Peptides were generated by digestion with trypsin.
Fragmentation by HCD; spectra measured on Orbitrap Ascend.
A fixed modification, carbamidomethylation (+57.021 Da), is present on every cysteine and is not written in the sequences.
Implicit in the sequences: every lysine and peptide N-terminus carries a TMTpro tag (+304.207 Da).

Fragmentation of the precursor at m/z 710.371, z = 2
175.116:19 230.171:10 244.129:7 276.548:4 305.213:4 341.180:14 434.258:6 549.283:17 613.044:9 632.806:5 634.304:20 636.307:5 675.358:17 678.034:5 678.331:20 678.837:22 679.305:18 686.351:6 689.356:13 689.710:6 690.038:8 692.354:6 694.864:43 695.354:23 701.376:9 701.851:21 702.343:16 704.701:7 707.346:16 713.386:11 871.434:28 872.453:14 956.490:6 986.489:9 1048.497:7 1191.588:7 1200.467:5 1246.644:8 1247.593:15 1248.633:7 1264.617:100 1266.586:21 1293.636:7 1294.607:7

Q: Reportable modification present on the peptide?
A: No, none to report.

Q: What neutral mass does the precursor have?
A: 1418.727 Da, obtained as 2 × (m/z − 1.00728).

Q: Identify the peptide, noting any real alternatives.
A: {"EDSAPPSSVAR": "very strong"}

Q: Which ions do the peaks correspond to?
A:
ion	m/z
precursor-NH3++	701.851
y1	175.116
b2	549.283
b4	707.346
y7	713.386
precursor-H2O++	701.376
y10	986.489
b1	434.258
b3	636.307
whole tag	305.213

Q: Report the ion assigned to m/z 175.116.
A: m/z 175.116 is labelled y1, which refers to the last residue (R), charge 1+.

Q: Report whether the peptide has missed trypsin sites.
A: None present.

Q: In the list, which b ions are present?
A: b1, b2, b3 and b4.